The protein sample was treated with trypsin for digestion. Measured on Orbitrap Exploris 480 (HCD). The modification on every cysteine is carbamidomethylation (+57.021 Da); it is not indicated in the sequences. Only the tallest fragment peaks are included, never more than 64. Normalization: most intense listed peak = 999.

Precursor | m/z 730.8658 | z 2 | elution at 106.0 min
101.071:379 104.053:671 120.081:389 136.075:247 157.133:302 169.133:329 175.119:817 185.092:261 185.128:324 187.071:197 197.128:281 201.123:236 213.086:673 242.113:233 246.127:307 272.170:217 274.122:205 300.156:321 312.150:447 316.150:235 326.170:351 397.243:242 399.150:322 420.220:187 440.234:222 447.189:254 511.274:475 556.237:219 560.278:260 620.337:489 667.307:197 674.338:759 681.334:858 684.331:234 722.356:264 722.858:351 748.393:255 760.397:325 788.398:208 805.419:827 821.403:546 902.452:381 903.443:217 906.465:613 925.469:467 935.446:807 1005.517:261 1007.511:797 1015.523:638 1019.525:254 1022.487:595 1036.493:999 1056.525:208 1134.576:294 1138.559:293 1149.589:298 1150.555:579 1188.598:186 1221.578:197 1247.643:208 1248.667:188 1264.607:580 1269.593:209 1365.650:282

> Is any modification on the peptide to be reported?
No.

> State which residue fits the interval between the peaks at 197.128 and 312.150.
The difference is 115.022, which corresponds to aspartate (D), residue mass 115.027.

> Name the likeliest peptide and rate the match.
{"VPDLTNFYAQHR": "secure, 99%"}

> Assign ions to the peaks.
175.12: y1, 440.23: y3, 511.27: y4, 674.34: y5, 821.40: y6, 935.45: y7, 1036.49: y8, 1149.59: y9, 1264.61: y10, 681.33: y11++, 197.13: b2, 312.15: b3, 1269.59: b11-NH3, 169.13: a2, 722.36: parent-NH3++, 326.17: int. PDL, 101.07: imm(Q), 120.08: imm(F), 136.08: imm(Y), 722.86: parent-NH3++ 13C

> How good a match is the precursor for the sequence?
The error is -2.6 ppm, given a calculated m/z of 730.8677.

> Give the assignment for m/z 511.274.
m/z 511.274 is labelled y4, which refers to the last 4 residues (AQHR), charge 1+.